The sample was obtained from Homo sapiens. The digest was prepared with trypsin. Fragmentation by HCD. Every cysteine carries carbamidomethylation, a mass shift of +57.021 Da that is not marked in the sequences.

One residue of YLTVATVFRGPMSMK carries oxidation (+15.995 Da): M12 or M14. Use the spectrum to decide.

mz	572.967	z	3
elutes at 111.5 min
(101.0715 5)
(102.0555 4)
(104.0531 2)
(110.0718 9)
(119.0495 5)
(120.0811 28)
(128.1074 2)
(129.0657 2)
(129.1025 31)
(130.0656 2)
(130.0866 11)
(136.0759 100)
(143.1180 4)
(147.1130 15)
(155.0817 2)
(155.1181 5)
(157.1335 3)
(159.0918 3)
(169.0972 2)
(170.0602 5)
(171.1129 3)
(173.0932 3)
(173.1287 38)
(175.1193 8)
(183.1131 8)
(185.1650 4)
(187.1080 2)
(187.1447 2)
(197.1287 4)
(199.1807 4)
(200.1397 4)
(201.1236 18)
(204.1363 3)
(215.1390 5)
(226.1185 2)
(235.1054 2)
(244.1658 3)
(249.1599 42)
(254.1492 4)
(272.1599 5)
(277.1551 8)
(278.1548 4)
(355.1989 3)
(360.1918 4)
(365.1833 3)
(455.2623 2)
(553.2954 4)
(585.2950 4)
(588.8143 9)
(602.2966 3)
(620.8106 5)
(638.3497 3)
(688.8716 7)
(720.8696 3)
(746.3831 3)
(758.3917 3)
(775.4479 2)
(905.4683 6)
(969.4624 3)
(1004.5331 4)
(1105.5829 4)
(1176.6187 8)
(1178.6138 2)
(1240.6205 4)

The modification resides on M12; written in full, YLTVATVFRGPM(+15.99)SMK. When tested against y2 at 278.1548 and y3 at 365.1833, the placement at M12 holds and the placement at M14 does not.

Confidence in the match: 0.98
Peak labels: 104.0531 is imm. M, 120.0811 is imm. F, 129.1025 is y1-H2O, 130.0866 is y1-NH3, 136.0759 is imm. Y, 143.1180 is internal VA-CO, 147.1130 is y1, 155.0817 is internal GP, 171.1129 is internal VA, 173.0932 is internal AT, 173.1287 is internal TV-CO, 183.1131 is internal TV-H2O, 187.1447 is internal LT-CO, 197.1287 is internal LT-H2O, 201.1236 is internal TV, 215.1390 is internal LT, 249.1599 is a2, 254.1492 is internal TVA-H2O, 272.1599 is internal TVA, 277.1551 is b2, 278.1548 is y2, 360.1918 is b3-H2O, 365.1833 is y3, 553.2954 is y10-CH4SO 2+, 585.2950 is y10 2+, 588.8143 is y11-CH4SO 2+, 602.2966 is y6-CH4SO, 620.8106 is y11 2+, 688.8716 is y13-CH4SO 2+, 720.8696 is y13 2+, 905.4683 is y8-CH4SO, 969.4624 is y8, 1004.5331 is y9-CH4SO, 1105.5829 is y10-CH4SO, 1176.6187 is y11-CH4SO, 1240.6205 is y11